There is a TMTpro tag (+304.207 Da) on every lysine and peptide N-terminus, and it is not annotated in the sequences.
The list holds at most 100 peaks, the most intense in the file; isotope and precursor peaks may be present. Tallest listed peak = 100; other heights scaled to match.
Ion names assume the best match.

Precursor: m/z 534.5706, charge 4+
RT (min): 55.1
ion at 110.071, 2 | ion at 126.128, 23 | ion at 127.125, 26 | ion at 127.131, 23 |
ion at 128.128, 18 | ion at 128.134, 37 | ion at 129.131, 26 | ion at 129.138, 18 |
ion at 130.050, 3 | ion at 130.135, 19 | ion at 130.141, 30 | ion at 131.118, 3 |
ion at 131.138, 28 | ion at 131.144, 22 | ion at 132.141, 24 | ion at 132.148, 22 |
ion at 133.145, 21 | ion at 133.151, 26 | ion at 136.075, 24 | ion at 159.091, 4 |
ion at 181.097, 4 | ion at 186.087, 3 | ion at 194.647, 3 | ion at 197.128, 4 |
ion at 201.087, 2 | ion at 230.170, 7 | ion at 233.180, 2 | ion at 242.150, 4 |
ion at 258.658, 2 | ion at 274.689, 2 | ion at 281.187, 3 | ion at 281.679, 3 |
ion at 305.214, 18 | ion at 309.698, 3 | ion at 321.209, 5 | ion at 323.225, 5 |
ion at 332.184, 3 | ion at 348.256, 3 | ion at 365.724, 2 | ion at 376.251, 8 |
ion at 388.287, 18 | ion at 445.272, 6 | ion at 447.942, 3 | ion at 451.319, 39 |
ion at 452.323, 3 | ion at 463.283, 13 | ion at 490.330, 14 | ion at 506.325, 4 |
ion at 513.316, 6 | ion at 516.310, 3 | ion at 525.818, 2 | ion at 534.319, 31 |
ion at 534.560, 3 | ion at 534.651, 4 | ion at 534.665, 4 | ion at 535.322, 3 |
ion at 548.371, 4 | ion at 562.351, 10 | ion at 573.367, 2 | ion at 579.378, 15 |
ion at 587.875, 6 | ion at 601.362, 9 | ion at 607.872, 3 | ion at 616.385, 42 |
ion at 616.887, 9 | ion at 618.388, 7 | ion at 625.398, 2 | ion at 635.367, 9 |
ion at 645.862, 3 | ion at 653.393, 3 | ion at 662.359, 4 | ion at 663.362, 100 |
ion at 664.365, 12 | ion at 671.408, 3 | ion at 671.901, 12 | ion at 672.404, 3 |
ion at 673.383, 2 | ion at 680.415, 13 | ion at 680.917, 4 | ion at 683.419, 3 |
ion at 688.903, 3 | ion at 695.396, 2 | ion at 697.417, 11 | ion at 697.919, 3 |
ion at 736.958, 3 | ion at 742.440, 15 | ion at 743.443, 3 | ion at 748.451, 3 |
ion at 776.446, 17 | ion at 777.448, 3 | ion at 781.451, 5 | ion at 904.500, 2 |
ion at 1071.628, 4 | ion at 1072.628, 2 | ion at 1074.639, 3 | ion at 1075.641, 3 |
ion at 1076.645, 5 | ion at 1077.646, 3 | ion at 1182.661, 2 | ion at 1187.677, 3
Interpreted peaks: 126.13 reporter, 127.13 reporter, 127.13 reporter, 128.13 reporter, 128.13 reporter, 129.13 reporter, 129.14 reporter, 130.14 reporter, 130.14 reporter, 131.14 reporter, 131.14 reporter, 132.14 reporter, 132.15 reporter, 133.15 reporter, 133.15 reporter, 136.08 immonium Y, 186.09 internal QG, 201.09 internal AE, 242.15 internal LQ, 281.68 y2-NH3^2+, 305.21 whole tag, 348.26 a1, 376.25 b1, 445.27 b2-H2O, 451.32 y1, 452.32 y1 iso1, 463.28 b2, 490.33 internal GK, 506.33 a3, 516.31 b3-H2O, 562.35 y2-NH3, 579.38 y2, 587.88 y4^2+, 607.87 y5-NH3^2+, 616.39 y5^2+, 616.89 y5^2+ iso1, 618.39 internal QGK, 635.37 a4, 653.39 internal GKY, 663.36 b4, 664.37 b4 iso1, 671.90 y6-NH3^2+, 672.40 y6-NH3^2+ iso1, 680.42 y6^2+, 680.92 y6^2+ iso1, 688.90 b8-NH3^2+, 697.42 b8^2+, 697.92 b8^2+ iso1, 736.96 y7^2+, 742.44 y3, 743.44 y3 iso1, 748.45 a5, 776.45 b5, 777.45 b5 iso1, 781.45 internal QGKY, 904.50 b6
Candidate sequences:
- ASAELQGKYQK (99%)
Matched intensity: 81%; Backbone bonds with an ion: 9 of 10; Residues the ladder does not order: A3-E4

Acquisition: The sample is from Homo sapiens. The digest was prepared with trypsin. Fragmentation was carried out by HCD, with Orbitrap Exploris 480 as the instrument.